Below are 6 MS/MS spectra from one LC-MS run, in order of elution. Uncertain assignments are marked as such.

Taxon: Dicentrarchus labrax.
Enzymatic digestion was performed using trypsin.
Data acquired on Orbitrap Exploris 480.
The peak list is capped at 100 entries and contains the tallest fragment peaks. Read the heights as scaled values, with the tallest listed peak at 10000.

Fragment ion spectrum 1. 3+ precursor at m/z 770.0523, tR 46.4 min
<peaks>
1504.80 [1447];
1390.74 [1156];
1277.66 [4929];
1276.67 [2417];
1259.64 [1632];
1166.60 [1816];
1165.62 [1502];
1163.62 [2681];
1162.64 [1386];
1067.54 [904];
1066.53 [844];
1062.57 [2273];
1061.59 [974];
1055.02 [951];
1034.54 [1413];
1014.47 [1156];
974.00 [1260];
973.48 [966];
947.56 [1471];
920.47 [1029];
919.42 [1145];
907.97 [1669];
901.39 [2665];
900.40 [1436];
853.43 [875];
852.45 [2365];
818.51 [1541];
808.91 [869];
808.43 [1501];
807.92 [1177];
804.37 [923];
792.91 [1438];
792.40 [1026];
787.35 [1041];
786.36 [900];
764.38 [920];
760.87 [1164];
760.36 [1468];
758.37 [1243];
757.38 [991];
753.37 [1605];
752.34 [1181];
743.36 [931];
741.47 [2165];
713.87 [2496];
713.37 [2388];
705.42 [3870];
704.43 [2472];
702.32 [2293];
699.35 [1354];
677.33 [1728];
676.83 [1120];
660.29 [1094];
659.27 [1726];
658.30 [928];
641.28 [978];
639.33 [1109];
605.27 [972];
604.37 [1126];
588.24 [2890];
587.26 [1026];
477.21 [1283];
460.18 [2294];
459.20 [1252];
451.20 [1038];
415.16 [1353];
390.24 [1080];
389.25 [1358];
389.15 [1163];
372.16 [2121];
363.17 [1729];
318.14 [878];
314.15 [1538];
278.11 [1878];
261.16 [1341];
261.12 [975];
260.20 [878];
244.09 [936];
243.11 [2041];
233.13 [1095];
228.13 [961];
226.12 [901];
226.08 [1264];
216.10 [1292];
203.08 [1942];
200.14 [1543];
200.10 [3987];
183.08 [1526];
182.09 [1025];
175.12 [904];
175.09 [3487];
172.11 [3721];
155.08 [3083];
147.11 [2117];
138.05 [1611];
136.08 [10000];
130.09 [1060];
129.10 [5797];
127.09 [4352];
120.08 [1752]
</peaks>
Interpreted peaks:
y1 +K: 147.11
y3 +KN[+0.9840]: 390.24
y5 +TL: 604.37
y6 +T: 705.42
y7 +I: 818.51
y8 +E: 947.56
y9 +D: 1062.57
y10 +T: 1163.62
y11 +N: 1277.66
y11^2: 639.33
y12 +I: 1390.74
y13 +N: 1504.80
y15^2 +AQ: 852.45
y17^2 +NQ: 973.48
y18^2 +Y: 1055.02
b2 +QA: 200.10
b3 +Y: 363.17
b4 +N: 477.21
b5 +Q: 605.27
b7 +AQ: 804.37
y1-H2O: 129.10
y1-NH3: 130.09
y11-H2O: 1259.64
y14-H2O^2: 807.92
y14-NH3^2: 808.43
y16-NH3^2: 907.97
b2-H2O: 182.09
b2-NH3: 183.08
b4-H2O: 459.20
b4-NH3: 460.18
b5-H2O: 587.26
b5-NH3: 588.24
b6-H2O: 658.30
b6-NH3: 659.27
b7-H2O: 786.36
b7-NH3: 787.35
b8-H2O: 900.40
b8-NH3: 901.39
b9-NH3: 1014.47
a2: 172.11
parent-NH3^3: 764.38
int(NI-CO): 200.14
int(NT): 216.10
int(NI): 228.13
int(NQ): 243.11
int(YN): 278.11
int(NQA): 314.15
imm Y: 136.08
Suggested sequence: QAYNQAQNINTDEITTLKN[+0.9840]K - 0.40

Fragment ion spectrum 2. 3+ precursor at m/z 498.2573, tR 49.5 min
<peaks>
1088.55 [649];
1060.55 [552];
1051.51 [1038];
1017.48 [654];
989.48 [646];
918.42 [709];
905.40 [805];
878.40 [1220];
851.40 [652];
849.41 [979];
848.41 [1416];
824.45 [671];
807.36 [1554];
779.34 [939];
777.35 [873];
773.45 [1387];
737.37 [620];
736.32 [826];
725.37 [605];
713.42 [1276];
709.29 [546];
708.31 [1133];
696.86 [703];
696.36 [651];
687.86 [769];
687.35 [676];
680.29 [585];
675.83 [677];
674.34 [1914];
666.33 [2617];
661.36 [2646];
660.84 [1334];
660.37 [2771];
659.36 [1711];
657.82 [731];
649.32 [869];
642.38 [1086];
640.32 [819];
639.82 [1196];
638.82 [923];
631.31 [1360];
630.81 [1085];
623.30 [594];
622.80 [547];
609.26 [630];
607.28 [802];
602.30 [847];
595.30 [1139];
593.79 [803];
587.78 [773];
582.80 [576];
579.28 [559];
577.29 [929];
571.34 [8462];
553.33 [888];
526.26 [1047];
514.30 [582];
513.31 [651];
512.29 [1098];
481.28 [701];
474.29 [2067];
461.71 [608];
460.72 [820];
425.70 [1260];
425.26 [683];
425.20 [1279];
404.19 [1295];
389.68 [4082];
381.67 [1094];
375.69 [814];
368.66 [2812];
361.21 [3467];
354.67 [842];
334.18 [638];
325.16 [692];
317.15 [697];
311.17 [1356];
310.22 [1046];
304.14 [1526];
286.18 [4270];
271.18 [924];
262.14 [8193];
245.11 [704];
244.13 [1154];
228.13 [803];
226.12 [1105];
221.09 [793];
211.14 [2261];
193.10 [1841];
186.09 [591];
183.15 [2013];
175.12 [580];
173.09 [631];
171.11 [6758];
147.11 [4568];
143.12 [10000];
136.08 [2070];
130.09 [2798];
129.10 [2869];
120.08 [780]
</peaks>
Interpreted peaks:
y1 +K: 147.11
y2 +D: 262.14
y3 +V: 361.21
y4 +L: 474.29
y5 +P: 571.34
y5^2: 286.18
y6 +A: 642.38
y7 +A: 713.42
y10 +GQE[+23.9581]: 1051.51
y10^2: 526.26
y11^2 +L: 582.80
b2 +VA: 171.11
y1-H2O: 129.10
y1-NH3: 130.09
y2-H2O: 244.13
y2-NH3: 245.11
y5-H2O: 553.33
y8-H2O: 848.41
y8-NH3: 849.41
y8-NH3^2: 425.20
y12-H2O^2: 602.30
b4-H2O: 311.17
b6-H2O: 481.28
b10-NH3: 905.40
a2: 143.12
int(AT): 173.09
int(PL-CO): 183.15
int(GQ): 186.09
int(PL): 211.14
int(GLG): 228.13
int(PLV): 310.22
Suggested sequence: VATGLGQEAAPLVDK with an aluminium ion in place of three protons (+23.958 Da); the site is not settled - 0.90

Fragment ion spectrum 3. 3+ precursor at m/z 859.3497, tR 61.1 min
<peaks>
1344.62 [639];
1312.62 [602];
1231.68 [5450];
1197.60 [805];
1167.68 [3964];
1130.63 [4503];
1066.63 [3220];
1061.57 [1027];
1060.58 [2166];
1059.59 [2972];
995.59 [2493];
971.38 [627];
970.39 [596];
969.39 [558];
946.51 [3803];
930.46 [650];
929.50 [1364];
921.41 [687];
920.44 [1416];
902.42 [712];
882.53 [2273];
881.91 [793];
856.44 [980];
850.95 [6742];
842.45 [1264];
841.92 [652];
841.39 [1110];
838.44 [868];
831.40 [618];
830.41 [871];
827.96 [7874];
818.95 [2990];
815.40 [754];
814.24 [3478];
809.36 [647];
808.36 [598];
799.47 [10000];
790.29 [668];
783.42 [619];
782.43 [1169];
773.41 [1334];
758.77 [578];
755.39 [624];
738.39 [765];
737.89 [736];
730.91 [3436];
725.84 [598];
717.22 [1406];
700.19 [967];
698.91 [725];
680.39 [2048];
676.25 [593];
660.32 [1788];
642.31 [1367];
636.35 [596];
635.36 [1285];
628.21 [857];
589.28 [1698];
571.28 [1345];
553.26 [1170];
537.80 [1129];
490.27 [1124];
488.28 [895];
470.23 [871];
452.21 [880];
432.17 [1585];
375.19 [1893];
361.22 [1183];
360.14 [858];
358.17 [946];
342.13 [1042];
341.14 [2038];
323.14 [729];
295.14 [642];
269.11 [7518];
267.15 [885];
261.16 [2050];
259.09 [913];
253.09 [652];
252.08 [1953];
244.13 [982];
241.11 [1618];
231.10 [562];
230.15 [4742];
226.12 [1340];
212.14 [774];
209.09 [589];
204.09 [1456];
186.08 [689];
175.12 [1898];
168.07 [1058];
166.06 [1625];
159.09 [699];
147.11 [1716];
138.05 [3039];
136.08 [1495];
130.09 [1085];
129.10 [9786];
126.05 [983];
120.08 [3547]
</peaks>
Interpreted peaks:
y1 +K: 147.11
y2 +N: 261.16
y3 +N: 375.19
y4 +L: 488.28
y5 +F: 635.36
y6 +F: 782.43
y7 +F: 929.50
y9 +HM: 1197.60
y10 +D: 1312.62
y14^2: 881.91
b2 +MH: 269.11
b3 +Y: 432.17
b5 +E[+23.9581]D: 700.19
b6 +N: 814.24
b12^2: 758.77
y1-H2O: 129.10
y1-NH3: 130.09
y2-NH3: 244.13
y3-NH3: 358.17
a2: 241.11
imm F: 120.08
imm Y: 136.08
Suggested sequence: MHYEDNPTDHDHMFFFLNNK, carrying an aluminium ion in place of three protons (+23.958 Da) at an undetermined site - 0.90

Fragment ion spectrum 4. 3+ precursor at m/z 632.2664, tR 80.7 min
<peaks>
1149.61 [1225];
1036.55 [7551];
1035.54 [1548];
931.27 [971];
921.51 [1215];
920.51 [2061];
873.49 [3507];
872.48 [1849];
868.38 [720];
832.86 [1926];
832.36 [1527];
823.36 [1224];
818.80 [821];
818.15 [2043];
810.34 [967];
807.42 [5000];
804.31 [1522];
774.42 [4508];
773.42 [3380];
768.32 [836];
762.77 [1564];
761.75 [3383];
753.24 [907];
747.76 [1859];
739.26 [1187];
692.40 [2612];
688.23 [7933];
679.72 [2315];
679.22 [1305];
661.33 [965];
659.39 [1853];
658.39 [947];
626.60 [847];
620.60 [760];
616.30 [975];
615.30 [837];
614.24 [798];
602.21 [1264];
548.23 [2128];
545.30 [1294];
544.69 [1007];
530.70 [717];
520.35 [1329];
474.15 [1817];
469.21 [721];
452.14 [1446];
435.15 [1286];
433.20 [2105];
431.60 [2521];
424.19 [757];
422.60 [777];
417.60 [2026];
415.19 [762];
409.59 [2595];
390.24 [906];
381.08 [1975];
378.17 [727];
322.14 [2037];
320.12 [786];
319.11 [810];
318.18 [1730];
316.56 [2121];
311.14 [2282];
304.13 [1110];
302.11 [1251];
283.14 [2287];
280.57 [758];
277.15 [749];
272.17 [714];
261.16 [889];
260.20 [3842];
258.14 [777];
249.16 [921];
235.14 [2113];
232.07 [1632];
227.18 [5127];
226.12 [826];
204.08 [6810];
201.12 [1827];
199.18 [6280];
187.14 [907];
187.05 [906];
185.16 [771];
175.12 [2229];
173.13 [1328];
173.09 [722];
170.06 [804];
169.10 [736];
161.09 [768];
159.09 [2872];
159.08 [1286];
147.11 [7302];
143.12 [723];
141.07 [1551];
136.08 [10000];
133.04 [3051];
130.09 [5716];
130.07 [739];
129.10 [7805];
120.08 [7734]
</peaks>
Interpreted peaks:
y1 +K: 147.11
y2 +I: 260.20
y3^2 +I: 187.14
y4 +F: 520.35
y6 +GD: 692.40
y7 +D: 807.42
y8 +I: 920.51
y14^2: 832.36
b2 +C[+57.0215]A: 232.07
b3 +S: 319.11
y1-H2O: 129.10
y1-NH3: 130.09
y14-H2O^2: 823.36
a1: 133.04
a2: 204.08
parent-NH3^3: 626.60
int(DGDF): 435.15
imm F: 120.08
y14^2 iso1: 832.86
Suggested sequence: C[+57.0215]ASC[+57.0215]DETLIDGDFIIK with a calcium ion in place of two protons (+37.947 Da) (unlocalised) - 0.90

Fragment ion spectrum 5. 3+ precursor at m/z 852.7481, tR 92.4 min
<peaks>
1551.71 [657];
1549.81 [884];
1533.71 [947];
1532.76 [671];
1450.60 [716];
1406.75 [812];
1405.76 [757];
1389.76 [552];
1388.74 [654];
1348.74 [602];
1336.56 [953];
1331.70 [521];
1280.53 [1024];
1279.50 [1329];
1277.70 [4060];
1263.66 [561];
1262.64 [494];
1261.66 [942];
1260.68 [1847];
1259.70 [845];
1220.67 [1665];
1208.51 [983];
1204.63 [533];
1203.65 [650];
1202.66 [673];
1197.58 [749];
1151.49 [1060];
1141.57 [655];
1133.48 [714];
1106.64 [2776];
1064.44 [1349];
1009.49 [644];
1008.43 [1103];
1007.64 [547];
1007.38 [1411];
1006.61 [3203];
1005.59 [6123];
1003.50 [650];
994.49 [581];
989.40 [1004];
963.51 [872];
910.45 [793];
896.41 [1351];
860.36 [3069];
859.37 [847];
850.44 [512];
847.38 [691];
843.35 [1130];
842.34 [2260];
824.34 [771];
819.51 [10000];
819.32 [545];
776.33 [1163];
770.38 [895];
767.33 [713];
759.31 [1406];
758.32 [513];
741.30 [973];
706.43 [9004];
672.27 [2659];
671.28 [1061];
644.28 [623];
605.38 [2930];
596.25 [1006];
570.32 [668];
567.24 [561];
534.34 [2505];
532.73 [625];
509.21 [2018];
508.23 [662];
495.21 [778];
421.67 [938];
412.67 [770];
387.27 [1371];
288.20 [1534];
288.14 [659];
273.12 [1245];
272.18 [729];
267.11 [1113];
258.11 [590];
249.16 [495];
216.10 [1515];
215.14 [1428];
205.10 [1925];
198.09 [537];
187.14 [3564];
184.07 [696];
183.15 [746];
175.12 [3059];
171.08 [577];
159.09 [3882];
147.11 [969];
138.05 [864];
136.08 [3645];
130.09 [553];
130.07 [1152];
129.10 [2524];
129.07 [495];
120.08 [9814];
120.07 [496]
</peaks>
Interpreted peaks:
y1 +R: 175.12
y2 +L: 288.20
y3 +V: 387.27
y4 +F: 534.34
y5 +A: 605.38
y6 +T: 706.43
y7 +L: 819.51
y8 +W: 1005.59
y9 +T: 1106.64
y10 +N: 1220.67
y11 +G: 1277.70
y12 +A: 1348.74
y13 +G: 1405.76
y15 +GS: 1549.81
b2 +HQ[+0.9840]: 267.11
b5 +NGA: 509.21
b6 +Y: 672.27
b7 +S: 759.31
b8 +T: 860.36
b10 +FG: 1064.44
b10^2: 532.73
b14: 1336.56
b15 +N: 1450.60
b16^2 +T: 776.33
y10-H2O: 1202.66
y10-NH3: 1203.65
y11-H2O: 1259.70
y11-NH3: 1260.68
y12-NH3: 1331.70
y13-NH3: 1388.74
b7-H2O: 741.30
b8-H2O: 842.34
b8-H2O^2: 421.67
b9-H2O: 989.40
b9-H2O^2: 495.21
b11-H2O^2: 567.24
a6: 644.28
int(GA): 129.07
int(LT-CO): 187.14
int(NT-H2O): 198.09
int(FG): 205.10
int(LT): 215.14
int(NT): 216.10
int(GNT): 273.12
int(TW): 288.14
imm F: 120.08
imm Y: 136.08
imm W: 159.09
y13 iso1: 1406.75
Suggested sequence: HQ[+0.9840]NGAYSTFGSGAGNTWLTAFVLR - 0.70; or HQN[+0.9840]GAYSTFGSGAGNTWLTAFVLR - 0.25
Same sequence; the site is what is uncertain.

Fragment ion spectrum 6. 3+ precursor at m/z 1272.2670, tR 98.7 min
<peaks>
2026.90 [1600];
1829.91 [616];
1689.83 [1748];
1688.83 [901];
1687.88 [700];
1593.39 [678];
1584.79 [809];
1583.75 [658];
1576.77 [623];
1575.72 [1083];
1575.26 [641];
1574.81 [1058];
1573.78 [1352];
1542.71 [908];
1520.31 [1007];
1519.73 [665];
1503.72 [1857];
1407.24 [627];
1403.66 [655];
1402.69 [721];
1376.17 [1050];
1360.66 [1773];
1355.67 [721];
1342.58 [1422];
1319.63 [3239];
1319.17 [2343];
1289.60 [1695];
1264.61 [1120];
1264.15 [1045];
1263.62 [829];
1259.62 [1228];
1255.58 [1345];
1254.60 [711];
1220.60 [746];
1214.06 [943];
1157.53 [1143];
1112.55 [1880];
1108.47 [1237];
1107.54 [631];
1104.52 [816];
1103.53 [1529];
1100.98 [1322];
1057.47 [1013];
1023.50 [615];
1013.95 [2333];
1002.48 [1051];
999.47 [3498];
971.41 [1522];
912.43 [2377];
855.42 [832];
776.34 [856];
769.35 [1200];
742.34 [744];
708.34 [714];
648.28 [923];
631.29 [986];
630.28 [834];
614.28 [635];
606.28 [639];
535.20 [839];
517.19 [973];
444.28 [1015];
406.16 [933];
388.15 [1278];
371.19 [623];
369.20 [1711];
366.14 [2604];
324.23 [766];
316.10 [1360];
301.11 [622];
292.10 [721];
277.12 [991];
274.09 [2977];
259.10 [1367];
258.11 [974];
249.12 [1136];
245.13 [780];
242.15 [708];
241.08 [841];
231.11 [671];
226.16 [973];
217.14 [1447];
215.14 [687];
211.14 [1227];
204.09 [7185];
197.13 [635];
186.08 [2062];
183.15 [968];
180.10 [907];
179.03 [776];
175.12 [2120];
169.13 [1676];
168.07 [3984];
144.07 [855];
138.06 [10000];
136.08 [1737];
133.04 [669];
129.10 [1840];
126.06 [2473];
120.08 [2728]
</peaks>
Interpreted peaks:
y1 +R: 175.12
y5: 606.28
y6 +Y: 769.35
y8 +SD: 971.41
y9 +H: 1108.47
y11 +SF: 1342.58
y13 +SL: 1542.71
y18: 2026.90
y18^2: 1013.95
y19^2 +S: 1057.47
y20^2 +S: 1100.98
y21^2 +L: 1157.53
y22^2 +L: 1214.06
y25^2 +NPL: 1376.17
y28^2 +STV: 1519.73
y29^2 +Q: 1583.75
b2 +EF: 277.12
b3 +E: 406.16
b4 +E: 535.20
b5 +L: 648.28
b6 +Q: 776.34
y29-NH3^2: 1575.26
b3-H2O: 388.15
b4-H2O: 517.19
b5-H2O: 630.28
a2: 249.12
int(PLL): 324.23
int(ELQ): 371.19
imm F: 120.08
imm C(cam): 133.04
imm Y: 136.08
b5-H2O iso1: 631.29
Suggested sequence: EFEELQSTVNPLLLSSPGGC[+57.0215]LSLSFHSDYSNTER via the M+1 peak - 0.99
Mods: carbamidomethylation on C20
Share of listed intensity explained: 27%